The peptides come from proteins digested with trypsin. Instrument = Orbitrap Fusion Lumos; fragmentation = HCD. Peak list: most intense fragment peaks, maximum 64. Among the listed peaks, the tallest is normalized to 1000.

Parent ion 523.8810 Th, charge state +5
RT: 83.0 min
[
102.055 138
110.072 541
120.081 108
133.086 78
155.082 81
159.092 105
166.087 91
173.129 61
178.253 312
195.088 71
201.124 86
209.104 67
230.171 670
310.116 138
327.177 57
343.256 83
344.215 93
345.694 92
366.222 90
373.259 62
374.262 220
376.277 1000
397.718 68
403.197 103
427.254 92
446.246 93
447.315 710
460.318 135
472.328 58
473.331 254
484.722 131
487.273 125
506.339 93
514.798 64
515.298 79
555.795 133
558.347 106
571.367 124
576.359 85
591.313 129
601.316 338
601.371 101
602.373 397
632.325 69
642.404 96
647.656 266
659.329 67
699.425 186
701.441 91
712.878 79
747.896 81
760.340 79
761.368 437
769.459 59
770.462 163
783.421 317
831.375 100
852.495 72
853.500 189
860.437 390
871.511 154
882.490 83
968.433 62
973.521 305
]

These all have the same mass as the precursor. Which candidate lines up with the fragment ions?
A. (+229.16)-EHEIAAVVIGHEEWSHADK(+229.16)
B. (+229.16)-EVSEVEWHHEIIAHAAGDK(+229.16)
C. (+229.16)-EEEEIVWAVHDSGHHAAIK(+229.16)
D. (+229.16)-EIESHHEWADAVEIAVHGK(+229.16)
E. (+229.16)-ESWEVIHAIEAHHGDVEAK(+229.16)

E = (+229.16)-ESWEVIHAIEAHHGDVEAK(+229.16).

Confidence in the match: 99%
Ion assignments: immonium E at 102.055 | immonium H at 110.072 | immonium W at 159.092 | internal HG at 195.088 | internal HA at 209.104 | intact tag at 230.171 | internal HGD at 310.116 | y1 at 376.277 | b2 at 446.246 | y2 at 447.315 | b7 2+ at 555.795 | y3-H2O at 558.347 | y3 at 576.359 | b8 2+ at 591.313 | b3 at 632.325 | b15 3+ at 647.656 | b11 2+ at 747.896 | b4 at 761.368 | b5 at 860.437 | b6 at 973.521